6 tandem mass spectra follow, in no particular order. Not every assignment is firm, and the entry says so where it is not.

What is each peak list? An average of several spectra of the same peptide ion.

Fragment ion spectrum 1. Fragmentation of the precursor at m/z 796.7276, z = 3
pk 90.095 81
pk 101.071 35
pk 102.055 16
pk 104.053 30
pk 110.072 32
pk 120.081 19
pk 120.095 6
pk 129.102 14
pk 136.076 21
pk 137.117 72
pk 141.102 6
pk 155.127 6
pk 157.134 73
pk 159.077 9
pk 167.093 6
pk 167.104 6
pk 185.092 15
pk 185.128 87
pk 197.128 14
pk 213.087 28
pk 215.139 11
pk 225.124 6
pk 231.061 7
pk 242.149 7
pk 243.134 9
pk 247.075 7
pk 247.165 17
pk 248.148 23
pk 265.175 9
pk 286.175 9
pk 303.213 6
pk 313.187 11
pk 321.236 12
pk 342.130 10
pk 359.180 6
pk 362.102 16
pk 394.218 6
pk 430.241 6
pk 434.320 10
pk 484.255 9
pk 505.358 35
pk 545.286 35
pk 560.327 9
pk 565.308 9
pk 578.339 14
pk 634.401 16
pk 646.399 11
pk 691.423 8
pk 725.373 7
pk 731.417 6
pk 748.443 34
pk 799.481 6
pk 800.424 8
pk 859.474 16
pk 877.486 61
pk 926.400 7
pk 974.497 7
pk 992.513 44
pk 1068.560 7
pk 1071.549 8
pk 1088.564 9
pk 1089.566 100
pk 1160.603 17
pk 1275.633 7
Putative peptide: AIQK[+8.0142]ELGEMDDAPDENEALK[+8.0142]R (prob. 0.90)
Species: Escherichia coli; Residues whose order the peaks leave open: A1-I2, K4-E5, M9-R21
Identified fragments:
185.128 b2 +AI
313.187 b3 +Q
578.339 b5 +K[+8.0142]E
691.423 b6 +L
748.443 b7 +G
877.486 b8 +E
560.327 b5-H2O
731.417 b7-NH3
859.474 b8-H2O
430.241 b8-H2O^2
157.134 a2
321.236 ALK[+8.0142] internal
342.130 PDE internal
362.102 MDD internal
394.218 QK[+8.0142]E internal
101.071 immonium Q
102.055 immonium E
104.053 immonium M

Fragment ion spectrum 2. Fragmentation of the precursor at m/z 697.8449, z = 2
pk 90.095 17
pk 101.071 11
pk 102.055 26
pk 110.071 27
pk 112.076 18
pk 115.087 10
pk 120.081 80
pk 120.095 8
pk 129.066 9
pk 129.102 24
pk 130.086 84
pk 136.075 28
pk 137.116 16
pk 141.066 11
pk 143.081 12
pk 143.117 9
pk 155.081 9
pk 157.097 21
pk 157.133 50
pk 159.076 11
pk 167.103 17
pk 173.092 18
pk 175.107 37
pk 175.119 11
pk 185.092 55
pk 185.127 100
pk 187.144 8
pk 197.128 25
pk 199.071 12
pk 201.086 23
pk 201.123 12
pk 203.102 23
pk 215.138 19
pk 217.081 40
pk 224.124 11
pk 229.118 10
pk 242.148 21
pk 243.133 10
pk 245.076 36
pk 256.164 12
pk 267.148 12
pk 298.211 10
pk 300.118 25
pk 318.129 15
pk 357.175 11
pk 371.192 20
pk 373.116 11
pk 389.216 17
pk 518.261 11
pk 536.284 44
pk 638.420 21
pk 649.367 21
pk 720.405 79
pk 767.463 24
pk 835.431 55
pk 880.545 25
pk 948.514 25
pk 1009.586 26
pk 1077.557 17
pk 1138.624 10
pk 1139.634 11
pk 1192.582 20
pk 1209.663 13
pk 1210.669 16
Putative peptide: TTDELDAIFFGR[+10.0083] (prob. 0.99)
Species: Escherichia coli; Residues whose order the peaks leave open: none
Identified fragments:
185.127 y1 +R[+10.0083]
242.148 y2 +G
389.216 y3 +F
536.284 y4 +F
649.367 y5 +I
720.405 y6 +A
835.431 y7 +D
948.514 y8 +L
1077.557 y9 +E
1192.582 y10 +D
203.102 b2 +TT
318.129 b3 +D
185.092 b2-H2O
300.118 b3-H2O
175.107 a2
199.071 TD-H2O internal
201.123 LD-CO internal
215.138 EL-CO internal
217.081 TD internal
229.118 LD internal
243.133 EL internal
245.076 DE internal
102.055 immonium E
120.081 immonium F

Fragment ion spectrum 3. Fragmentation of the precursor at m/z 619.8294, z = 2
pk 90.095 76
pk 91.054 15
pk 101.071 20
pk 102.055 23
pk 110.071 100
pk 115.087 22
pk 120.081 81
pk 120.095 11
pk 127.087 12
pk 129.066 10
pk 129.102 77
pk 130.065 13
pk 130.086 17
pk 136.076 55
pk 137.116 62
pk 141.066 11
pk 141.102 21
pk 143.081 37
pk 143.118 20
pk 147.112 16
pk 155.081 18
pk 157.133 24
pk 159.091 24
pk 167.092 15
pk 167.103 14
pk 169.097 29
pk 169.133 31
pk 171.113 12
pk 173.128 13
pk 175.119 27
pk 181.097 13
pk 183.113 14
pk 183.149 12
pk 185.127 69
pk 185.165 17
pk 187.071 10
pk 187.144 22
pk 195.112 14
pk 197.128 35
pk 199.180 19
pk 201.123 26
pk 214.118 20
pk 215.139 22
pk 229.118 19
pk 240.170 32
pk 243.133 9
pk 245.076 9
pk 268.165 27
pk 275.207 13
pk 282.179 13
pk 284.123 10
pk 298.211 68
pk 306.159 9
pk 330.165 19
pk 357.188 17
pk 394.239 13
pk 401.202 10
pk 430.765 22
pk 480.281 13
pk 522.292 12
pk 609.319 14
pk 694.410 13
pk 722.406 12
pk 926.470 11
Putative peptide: AAAVTGHFADIR[+10.0083] (prob. 0.90)
Species: Escherichia coli; Residues whose order the peaks leave open: T5-D10
Identified fragments:
185.127 y1 +R[+10.0083]
298.211 y2 +I
926.470 y8
143.081 b2 +AA
214.118 b3 +A
115.087 a2
110.071 immonium H
120.081 immonium F

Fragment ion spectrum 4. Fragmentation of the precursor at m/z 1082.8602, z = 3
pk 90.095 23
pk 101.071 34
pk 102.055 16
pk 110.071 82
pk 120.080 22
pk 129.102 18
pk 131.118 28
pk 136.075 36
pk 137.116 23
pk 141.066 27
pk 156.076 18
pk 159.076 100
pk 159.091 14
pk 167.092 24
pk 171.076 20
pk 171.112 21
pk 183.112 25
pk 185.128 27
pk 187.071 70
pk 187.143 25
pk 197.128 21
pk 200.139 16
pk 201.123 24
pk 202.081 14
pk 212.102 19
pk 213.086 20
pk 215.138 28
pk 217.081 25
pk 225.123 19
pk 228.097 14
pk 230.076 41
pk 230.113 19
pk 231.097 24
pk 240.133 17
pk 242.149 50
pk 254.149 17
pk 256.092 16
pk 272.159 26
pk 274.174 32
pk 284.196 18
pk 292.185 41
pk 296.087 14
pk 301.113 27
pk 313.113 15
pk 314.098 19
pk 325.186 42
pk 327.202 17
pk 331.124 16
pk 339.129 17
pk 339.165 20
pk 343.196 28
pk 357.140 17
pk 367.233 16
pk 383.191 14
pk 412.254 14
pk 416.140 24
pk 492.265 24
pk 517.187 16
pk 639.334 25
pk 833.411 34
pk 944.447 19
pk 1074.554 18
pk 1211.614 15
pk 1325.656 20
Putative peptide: DANDTGSTEVQVALLTAQIN[+0.9840]HLQGHFAEHK[+0.9840] (prob. 0.15) / DANDTGSTEVQVALLTAQINHLQ[+0.9840]GHFAEHK[+0.9840] (prob. 0.15) / DANDTGSTEVQ[+0.9840]VALLTAQINHLQGHFAEHK[+0.9840] (prob. 0.15) / DANDTGSTEVQVALLTAQ[+0.9840]INHLQGHFAEHK[+0.9840] (prob. 0.15)
Identified fragments (top candidate):
187.071 b2 +DA
301.113 b3 +N
416.140 b4 +D
517.187 b5 +T
159.076 a2
284.196 VAL internal
313.113 NDT-H2O internal
327.202 VQV internal
331.124 NDT internal
412.254 QVAL internal
101.071 immonium Q
102.055 immonium E
110.071 immonium H
120.080 immonium F

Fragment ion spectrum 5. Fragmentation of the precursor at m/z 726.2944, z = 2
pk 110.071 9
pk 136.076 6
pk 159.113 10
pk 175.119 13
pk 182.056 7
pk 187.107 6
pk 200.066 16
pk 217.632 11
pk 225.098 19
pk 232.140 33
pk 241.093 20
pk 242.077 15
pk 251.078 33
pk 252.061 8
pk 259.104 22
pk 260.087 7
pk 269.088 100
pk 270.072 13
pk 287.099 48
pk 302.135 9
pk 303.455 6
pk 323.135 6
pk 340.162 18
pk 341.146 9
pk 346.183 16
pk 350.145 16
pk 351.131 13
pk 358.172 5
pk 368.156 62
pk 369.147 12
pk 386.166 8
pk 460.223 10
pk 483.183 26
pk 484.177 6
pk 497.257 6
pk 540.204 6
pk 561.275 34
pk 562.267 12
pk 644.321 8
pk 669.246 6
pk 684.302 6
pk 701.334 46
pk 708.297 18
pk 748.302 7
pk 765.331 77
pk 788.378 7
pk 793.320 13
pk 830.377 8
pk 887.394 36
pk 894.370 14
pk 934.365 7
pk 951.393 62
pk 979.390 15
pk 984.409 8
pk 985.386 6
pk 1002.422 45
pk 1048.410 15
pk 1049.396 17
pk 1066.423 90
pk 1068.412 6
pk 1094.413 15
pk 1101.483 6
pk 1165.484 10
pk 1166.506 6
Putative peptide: [+27.9949]-NGSVDGEGM[+15.9949]TNNGR (prob. 0.99)
Residues whose order the peaks leave open: N1-G2, G8-M9
Identified fragments:
175.119 y1 +R
232.140 y2 +G
346.183 y3 +N
460.223 y4 +N
561.275 y5 +T
765.331 y7 +GM[+15.9949]
894.370 y8 +E
951.393 y9 +G
1066.423 y10 +D
1165.484 y11 +V
200.066 b2 +[+27.9949]-NG
287.099 b3 +S
386.166 b4 +V
701.334 y7-CH4SO
748.302 y7-NH3
830.377 y8-CH4SO
887.394 y9-CH4SO
934.365 y9-NH3
1002.422 y10-CH4SO
1048.410 y10-H2O
1049.396 y10-NH3
1101.483 y11-CH4SO
182.056 b2-H2O
269.088 b3-H2O
270.072 b3-NH3
368.156 b4-H2O
483.183 b5-H2O
540.204 b6-H2O
669.246 b7-H2O
259.104 a3
358.172 a4
159.113 SV-CO internal
187.107 SV internal
302.135 SVD internal
1166.506 y11 isotope

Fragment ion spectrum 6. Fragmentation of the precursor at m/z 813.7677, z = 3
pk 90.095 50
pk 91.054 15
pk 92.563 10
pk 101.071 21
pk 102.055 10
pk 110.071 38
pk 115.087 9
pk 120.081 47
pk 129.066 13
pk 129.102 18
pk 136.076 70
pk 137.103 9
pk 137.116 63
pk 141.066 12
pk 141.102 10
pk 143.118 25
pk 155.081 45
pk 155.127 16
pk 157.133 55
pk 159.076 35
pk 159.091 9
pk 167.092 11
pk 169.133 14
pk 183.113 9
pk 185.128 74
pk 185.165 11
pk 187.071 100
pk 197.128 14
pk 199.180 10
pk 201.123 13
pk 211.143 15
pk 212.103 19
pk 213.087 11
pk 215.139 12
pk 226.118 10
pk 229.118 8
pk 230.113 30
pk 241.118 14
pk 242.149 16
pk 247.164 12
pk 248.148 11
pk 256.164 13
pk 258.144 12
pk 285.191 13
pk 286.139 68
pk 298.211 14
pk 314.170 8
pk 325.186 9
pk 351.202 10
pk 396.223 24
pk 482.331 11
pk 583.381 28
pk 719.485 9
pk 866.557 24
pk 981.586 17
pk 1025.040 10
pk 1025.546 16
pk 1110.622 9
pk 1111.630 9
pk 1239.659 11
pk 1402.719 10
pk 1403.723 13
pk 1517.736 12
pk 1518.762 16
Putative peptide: DAVIPGLQKDYEEDFK[+8.0142]TALLR[+10.0083] (prob. 0.99)
Species: Escherichia coli; Residues whose order the peaks leave open: D1-A2, I4-K9, A18-L19
Identified fragments:
185.128 y1 +R[+10.0083]
298.211 y2 +L
482.331 y4 +AL
583.381 y5 +T
719.485 y6 +K[+8.0142]
866.557 y7 +F
981.586 y8 +D
1110.622 y9 +E
1239.659 y10 +E
1402.719 y11 +Y
1517.736 y12 +D
187.071 b2 +DA
286.139 b3 +V
159.076 a2
258.144 a3
155.081 PG internal
211.143 IP internal
242.149 LQ internal
396.223 PGLQ internal
101.071 immonium Q
102.055 immonium E
120.081 immonium F
136.076 immonium Y
1111.630 y9 isotope
1403.723 y11 isotope
1518.762 y12 isotope

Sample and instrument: Sample organism: Escherichia coli. Precursor fragmentation: HCD.